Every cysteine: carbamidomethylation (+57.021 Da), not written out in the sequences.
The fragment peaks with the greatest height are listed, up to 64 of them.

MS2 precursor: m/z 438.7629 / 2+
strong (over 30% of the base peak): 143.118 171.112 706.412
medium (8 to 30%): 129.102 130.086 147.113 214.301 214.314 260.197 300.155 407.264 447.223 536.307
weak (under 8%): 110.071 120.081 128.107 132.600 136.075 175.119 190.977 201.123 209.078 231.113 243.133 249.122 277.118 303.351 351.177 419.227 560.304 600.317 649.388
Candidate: GLGIEFLK (0.99)
Modified residues: none
Chemical formula: C42H69N9O11
Bonds covered: 6 of 7
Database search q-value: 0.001
Residues whose order the peaks leave open: G1-L2
Annotation: 120.081: immonium F, 129.102: y_1-H2O, 130.086: y_1-NH3, 143.118: a_2, 147.113: y_1, 171.112: b_2, 243.133: int IE, 249.122: int EF-CO, 260.197: y_2, 277.118: int EF, 300.155: int GIE, 407.264: y_3, 447.223: int GIEF, 536.307: y_4, 649.388: y_5, 706.412: y_6

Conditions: The origin of the sample is Nautilia sp. PV-1. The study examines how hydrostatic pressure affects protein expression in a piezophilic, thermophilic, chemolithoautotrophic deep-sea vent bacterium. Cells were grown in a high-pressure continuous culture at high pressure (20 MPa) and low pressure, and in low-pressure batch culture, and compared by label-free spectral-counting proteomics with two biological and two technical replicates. The sample: strain: PV-1; material: cells; genome: NZ_CP026530. Protease for the digest: trypsin. For these measurements the instrument was Q Exactive HF.